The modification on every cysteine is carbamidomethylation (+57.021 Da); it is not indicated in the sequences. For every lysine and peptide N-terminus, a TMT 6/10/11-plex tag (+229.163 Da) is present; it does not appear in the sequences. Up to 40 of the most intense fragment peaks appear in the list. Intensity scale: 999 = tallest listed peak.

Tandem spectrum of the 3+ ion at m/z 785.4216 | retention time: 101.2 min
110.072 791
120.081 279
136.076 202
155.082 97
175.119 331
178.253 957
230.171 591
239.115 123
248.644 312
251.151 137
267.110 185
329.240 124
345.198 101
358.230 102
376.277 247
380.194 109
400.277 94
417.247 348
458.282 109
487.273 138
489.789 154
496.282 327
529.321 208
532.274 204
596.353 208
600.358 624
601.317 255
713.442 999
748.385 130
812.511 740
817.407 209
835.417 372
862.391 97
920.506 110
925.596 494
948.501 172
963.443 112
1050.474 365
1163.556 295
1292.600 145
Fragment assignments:
ion	m/z
y_1 +R	175.12
y_3 +LE	417.25
y_4 +D	532.27
y_8	862.39
y_9 +T	963.44
y_10 +S	1050.47
y_11 +I	1163.56
y_12 +E	1292.60
b_1 +V	329.24
b_2 +A	400.28
b_3 +E	529.32
b_4 +A	600.36
b_5 +L	713.44
b_6 +V	812.51
b_7 +L	925.60
b_9^2 +HE	596.35
internal HE-CO	239.12
internal LH	251.15
internal HE	267.11
internal LHE	380.19
immonium H	110.07
tag ion	230.17
Best hit: VAEALVLHEISTGASN[Deamidated]DLER (confident)
Chemical formula: C98[13C]4H169N26[15N]O36
Calculated monoisotopic mass: 2353.2328 Da
Explained intensity: 63%
Backbone bonds with an ion: 15 of 19
Species: Desulfitobacterium hafniense
Measured neutral mass: 2353.243 Da
Residues whose order the peaks leave open: G13-N16, L18-E19

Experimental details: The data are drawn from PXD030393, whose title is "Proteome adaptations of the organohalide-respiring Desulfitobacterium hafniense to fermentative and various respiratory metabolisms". Organism: Desulfitobacterium hafniense DCB-2. The protein sample was treated with trypsin for digestion. Peptides were fragmented with HCD and the spectra were recorded on Orbitrap Fusion Lumos.